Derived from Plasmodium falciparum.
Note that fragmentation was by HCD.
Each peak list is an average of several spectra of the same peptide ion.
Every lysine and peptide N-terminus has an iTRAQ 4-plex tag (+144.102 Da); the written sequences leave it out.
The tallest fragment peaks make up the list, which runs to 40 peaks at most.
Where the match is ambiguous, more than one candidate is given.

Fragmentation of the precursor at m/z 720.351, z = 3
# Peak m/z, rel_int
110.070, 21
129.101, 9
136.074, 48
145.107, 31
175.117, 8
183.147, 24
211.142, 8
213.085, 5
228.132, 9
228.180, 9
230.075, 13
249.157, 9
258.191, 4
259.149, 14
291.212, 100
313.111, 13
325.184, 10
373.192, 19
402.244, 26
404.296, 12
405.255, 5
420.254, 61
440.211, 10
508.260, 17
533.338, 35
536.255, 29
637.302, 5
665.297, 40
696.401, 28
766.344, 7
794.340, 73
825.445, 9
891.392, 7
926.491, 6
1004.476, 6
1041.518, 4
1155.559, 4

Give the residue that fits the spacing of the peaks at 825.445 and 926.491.
The gap comes to 101.046. The residue that fits is threonine (T), residue mass 101.048.

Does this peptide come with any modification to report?
Negative.

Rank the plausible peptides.
1. NNYEEPINDTEYIEK	confident

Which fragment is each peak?
291.212 -> y1+ | 794.340 -> b5+ | 420.254 -> y2+ | 136.074 -> immonium Y | 665.297 -> b4+ | 533.338 -> y3+ | 145.107 -> whole tag | 536.255 -> b3+ | 696.401 -> y4+ | 402.244 -> y2-H2O+ | 183.147 -> int. PI-CO | 373.192 -> b2+ | 508.260 -> a3+ | 259.149 -> b1+ | 230.075 -> int. ND | 325.184 -> int. PIN | 440.211 -> int. PIND | 228.132 -> int. IN | 825.445 -> y5+ | 211.142 -> int. PI | 891.392 -> b6+ | 766.344 -> a5+ | 1004.476 -> b7+ | 926.491 -> y6+ | 637.302 -> a4+ | 1155.559 -> y8+ | 1041.518 -> y7+

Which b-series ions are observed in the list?
b1, b2, b3, b4, b5, b6 and b7.

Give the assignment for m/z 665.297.
mz=665.297; ion=b4+; description=the first 4 residues (NNYE), charge 1+

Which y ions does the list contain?
y1, y2, y3, y4, y5, y6, y7 and y8.